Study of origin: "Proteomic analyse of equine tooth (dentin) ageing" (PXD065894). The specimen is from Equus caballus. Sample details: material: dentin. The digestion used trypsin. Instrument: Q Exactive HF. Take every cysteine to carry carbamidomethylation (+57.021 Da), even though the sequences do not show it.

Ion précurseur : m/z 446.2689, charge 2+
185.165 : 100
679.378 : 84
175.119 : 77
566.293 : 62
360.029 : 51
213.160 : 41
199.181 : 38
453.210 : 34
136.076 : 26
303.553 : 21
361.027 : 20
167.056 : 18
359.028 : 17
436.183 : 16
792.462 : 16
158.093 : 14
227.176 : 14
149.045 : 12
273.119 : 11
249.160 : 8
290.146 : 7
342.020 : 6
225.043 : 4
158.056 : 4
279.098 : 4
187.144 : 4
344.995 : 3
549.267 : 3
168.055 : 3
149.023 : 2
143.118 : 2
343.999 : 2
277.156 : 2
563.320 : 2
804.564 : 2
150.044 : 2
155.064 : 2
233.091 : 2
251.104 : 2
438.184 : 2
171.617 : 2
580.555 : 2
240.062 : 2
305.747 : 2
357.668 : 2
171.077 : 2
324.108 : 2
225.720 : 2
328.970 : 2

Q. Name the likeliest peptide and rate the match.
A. VLIIYDR
P(correct): 0.99

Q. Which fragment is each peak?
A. imm. Y (136.076), y1-17 (158.093), y1 (175.119), a2 (185.165), internal LI-28 (199.181), b2 (213.160), internal LI (227.176), internal IY-28 (249.160), internal YD-28 (251.104), y2-17 (273.119), internal IY (277.156), internal YD (279.098), y2 (290.146), y3-17 (436.183), y3 (453.210), y4-17 (549.267), y4 (566.293), y5 (679.378), y6 (792.462)

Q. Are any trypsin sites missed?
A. No.